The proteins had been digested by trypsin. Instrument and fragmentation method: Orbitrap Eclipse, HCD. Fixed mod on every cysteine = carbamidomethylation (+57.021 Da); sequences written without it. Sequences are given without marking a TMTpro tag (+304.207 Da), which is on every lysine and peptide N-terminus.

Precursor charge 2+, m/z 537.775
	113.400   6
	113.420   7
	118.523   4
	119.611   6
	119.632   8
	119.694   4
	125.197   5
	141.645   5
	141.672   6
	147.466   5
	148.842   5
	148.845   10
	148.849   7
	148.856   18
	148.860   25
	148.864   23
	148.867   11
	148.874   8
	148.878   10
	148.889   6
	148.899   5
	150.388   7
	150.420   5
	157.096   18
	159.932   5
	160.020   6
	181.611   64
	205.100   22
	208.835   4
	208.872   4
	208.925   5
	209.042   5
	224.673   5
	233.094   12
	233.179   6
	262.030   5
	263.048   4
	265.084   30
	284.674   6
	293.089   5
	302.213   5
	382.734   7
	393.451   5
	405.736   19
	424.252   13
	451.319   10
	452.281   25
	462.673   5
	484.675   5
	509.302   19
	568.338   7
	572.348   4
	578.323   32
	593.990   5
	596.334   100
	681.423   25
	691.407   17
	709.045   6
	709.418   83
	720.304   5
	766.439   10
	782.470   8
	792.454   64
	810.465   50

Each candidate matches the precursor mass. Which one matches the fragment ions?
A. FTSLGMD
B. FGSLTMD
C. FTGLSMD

FGSLTMD, choice B. Tally of matched b and y ions: 3 for A, 6 for B and 3 for C.

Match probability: 95%
Assignments:
TM-CO internal 205.100
TM internal 233.094
y2 265.084
b1 452.281
b2 509.302
a3 568.338
b3-H2O 578.323
b3 596.334
a4 681.423
b4-H2O 691.407
b4 709.418
a5 782.470
b5-H2O 792.454
b5 810.465